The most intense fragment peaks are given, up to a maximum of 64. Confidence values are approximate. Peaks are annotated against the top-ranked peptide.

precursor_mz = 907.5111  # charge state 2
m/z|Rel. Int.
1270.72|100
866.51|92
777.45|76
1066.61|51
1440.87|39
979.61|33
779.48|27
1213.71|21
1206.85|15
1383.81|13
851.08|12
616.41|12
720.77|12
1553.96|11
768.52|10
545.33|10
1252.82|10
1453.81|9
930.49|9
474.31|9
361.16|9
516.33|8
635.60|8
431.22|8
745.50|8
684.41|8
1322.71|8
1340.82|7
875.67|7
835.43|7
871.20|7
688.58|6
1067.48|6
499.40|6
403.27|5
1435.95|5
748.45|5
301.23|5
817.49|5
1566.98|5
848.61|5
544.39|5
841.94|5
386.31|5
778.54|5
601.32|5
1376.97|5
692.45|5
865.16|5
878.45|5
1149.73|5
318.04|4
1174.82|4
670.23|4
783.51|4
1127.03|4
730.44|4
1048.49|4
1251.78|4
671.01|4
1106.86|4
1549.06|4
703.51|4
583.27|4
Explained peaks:
361.16 y3
403.27 a4
431.22 b4
474.31 y4
516.33 a5
544.39 b5
545.33 y5
583.27 b6-H2O
601.32 b6
616.41 y6
692.45 y13^2
720.77 y14^2
730.44 b7-H2O
748.45 b7
768.52 y15-H2O^2
777.45 y15^2
779.48 y7
817.49 b8-H2O
835.43 b8
848.61 y8-H2O
851.08 y16^2
866.51 y8
930.49 b9-H2O
979.61 y9
1066.61 y10
1067.48 y10 isotope
1213.71 y11
1251.78 b12-H2O
1270.72 y12
1322.71 b13-H2O
1340.82 b13
1383.81 y13
1440.87 y14
1453.81 b14
1553.96 y15
1566.98 b15
Call: IFLGLGM(ox)SISYAALLTK, 0.99
Modifications: oxidation on M7; Cleavages seen: 15 of 16; Residues whose order the peaks leave open: T16-K17

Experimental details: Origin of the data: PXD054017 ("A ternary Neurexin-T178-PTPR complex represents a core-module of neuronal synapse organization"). Species listed for the study: Mus musculus and Rattus norvegicus. Conditions of this sample: material: brain membrane fraction; treatment: affinity purification with anti-GRM4; method: Orbitrap Elite, CID top10. Digestion was done with trypsin. Spectra were acquired by CID fragmentation. Low-resolution MS/MS; allow 0.5 m/z on fragment masses.